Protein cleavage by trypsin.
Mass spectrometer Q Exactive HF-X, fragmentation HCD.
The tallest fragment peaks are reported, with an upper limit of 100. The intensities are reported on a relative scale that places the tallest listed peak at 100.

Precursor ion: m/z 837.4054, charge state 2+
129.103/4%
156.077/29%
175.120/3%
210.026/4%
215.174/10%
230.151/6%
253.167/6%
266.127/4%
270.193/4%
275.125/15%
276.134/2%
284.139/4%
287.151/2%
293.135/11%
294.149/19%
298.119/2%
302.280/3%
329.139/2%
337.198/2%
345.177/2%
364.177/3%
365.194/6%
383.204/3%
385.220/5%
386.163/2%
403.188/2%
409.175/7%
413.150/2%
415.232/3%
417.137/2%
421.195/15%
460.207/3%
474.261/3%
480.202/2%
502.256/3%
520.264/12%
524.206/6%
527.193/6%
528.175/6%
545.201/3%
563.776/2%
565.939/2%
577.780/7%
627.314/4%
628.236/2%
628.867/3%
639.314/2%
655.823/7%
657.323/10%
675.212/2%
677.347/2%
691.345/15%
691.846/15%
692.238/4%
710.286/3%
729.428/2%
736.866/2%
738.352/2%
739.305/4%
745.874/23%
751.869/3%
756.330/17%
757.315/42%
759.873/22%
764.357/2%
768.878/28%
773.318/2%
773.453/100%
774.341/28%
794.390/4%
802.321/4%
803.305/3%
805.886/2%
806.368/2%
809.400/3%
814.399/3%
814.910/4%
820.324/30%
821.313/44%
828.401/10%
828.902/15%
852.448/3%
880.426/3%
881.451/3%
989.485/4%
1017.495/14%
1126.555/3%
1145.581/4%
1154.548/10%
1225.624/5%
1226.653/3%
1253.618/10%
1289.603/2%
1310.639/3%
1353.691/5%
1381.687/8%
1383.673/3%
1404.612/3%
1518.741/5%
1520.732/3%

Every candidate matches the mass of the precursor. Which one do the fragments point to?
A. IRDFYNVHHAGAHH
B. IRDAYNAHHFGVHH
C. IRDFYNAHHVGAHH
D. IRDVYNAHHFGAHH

Answer: C
Ion types: b and y; matched: 17 for A, 10 for B, 24 for C and 16 for D.

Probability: 99%
Marked peaks: 156.077 [y1] | 759.873 [b13^2+] | 691.846 [b12^2+ iso1] | 275.125 [y2-H2O] | 828.902 [precursor-NH3^2+] | 691.345 [b12^2+] | 421.195 [y4] | 1017.495 [b8] | 520.264 [y5] | 293.135 [y2] | 828.401 [precursor-H2O^2+] | 1253.618 [b10] | 657.323 [y6] | 1154.548 [b9] | 1381.687 [b12] | 577.780 [b9^2+] | 655.823 [b11^2+] | 253.167 [b2-NH3] | 365.194 [HVGA internal] | 385.220 [b3] | 1518.741 [b13] | 1225.624 [a10] | 1353.691 [a12] | 627.314 [b10^2+] | 794.390 [y7] | 266.127 [GAH internal] | 270.193 [b2] | 1310.639 [b11] | 460.207 [NAHH internal] | 880.426 [b7] | 809.400 [b6] | 1126.555 [a9] | 1404.612 [y12] | 364.177 [y3] | 677.347 [b5-H2O] | 1289.603 [y11]